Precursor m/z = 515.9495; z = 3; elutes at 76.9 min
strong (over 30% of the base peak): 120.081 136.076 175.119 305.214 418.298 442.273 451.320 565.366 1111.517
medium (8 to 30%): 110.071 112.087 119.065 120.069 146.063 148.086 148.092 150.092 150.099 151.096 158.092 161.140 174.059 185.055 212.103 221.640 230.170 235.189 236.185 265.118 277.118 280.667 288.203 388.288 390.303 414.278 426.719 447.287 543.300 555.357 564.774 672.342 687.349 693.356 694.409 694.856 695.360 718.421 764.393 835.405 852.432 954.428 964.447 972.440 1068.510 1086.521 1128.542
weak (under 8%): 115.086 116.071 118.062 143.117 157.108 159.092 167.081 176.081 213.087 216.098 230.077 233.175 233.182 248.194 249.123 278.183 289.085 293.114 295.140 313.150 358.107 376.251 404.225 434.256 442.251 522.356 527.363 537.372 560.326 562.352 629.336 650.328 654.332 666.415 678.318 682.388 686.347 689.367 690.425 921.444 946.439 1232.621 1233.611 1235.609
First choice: [TMTpro]-IFEYETQRR (prob. 99%)
Molecular formula: C63[13C]7H109N17[15N]2O20; Calculated mass: 1544.8272 Da; Precursor error: -0.3 ppm; Matched intensity: 49%; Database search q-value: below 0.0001; Order taken from the database: T6-R8
Ion assignments: 112.087 immonium R-NH3, 120.081 immonium F, 136.076 immonium Y, 157.108 y1-H2O, 158.092 y1-NH3, 175.119 y1, 249.123 int(FE-CO), 265.118 int(EY-CO), 277.118 int(FE), 280.667 y4²⁺, 293.114 int(EY), 305.214 cleaved tag, 390.303 a1, 418.298 b1, 426.719 y6²⁺, 442.251 y3-NH3, 537.372 a2, 543.300 y4-NH3, 560.326 y4, 564.774 y8²⁺, 565.366 b2, 666.415 a3, 672.342 y5-NH3, 689.367 y5, 694.409 b3, 835.405 y6-NH3, 852.432 y6, 964.447 y7-NH3, 1111.517 y8-NH3, 1128.542 y8

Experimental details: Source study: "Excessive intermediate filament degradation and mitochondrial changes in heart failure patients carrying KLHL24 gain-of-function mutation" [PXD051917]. In terms of species, the sample is from Homo sapiens. Digested with trypsin. Fragmentation was carried out by HCD, with Orbitrap Exploris 480 as the instrument.